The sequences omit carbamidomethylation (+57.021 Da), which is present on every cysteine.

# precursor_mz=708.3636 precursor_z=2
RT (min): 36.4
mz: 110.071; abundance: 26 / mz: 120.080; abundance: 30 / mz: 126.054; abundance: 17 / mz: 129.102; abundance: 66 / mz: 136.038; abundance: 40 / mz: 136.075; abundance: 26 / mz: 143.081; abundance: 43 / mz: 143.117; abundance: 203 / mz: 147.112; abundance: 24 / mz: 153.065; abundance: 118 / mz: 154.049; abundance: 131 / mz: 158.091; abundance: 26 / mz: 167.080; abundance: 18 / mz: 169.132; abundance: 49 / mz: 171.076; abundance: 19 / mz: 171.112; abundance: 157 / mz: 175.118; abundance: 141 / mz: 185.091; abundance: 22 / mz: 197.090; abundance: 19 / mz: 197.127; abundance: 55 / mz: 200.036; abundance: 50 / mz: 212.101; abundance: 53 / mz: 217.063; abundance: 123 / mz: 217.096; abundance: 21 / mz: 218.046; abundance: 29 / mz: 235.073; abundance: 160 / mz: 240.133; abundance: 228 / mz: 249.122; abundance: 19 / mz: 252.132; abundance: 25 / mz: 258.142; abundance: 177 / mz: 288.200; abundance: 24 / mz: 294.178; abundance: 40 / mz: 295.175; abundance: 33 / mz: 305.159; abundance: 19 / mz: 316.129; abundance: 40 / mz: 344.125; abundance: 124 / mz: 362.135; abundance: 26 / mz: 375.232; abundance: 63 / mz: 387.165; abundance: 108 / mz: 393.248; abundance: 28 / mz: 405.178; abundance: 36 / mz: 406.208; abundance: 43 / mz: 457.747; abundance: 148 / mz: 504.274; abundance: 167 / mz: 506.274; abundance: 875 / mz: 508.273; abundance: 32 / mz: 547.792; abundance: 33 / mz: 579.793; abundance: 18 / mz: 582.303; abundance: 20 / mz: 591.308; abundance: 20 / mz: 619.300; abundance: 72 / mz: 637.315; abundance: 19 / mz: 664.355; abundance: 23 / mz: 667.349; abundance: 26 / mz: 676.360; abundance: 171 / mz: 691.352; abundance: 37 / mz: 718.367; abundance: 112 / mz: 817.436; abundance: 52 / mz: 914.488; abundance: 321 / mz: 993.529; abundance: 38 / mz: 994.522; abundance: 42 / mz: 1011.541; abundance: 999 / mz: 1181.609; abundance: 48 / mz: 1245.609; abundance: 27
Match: AVSM[+15.9949]PPVVDESLR (confidence 0.99)
Elemental formula: C60H102N16O21S; Precursor mass error: +0.0 ppm; Matched intensity: 80%; Cleavages seen: 11 of 12; From protein: Protein fucoxanthin chlorophyll a/c protein (Lhcr10, B7GCV9); Observed mass: 1414.713 Da; Cleavage: one end was not made by the enzyme; Order not shown by the fragments: A1-V2
Annotated peaks:
y1 +R: 175.118
y2 +L: 288.200
y3 +S: 375.232
y4 +E: 504.274
y5 +D: 619.300
y6 +V: 718.367
y7 +V: 817.436
y8 +P: 914.488
y8++: 457.747
y9 +P: 1011.541
y9++: 506.274
y10++ +M[+15.9949]: 579.793
y11 +S: 1245.609
b2 +AV: 171.112
b3 +S: 258.142
b4 +M[+15.9949]: 405.178
y1-NH3: 158.091
y9-H2O: 993.529
y9-NH3: 994.522
y10-CH4SO++: 547.792
y11-CH4SO: 1181.609
b3-H2O: 240.133
b4-H2O: 387.165
a2: 143.117
prec-CH4SO++: 676.360
internal PV-CO: 169.132
internal PV: 197.127
internal SM[+15.9949]-H2O: 217.063
internal SM[+15.9949]: 235.073
internal PPV: 294.178
internal PPVV: 393.248
internal PPVVD: 508.273
internal PPVVDE: 637.315

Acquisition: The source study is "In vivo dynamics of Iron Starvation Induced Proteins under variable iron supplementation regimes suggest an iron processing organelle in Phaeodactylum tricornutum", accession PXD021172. Species sampled: Phaeodactylum tricornutum. Sample details: material: cells. The protease here was trypsin. Acquired on Q Exactive Plus.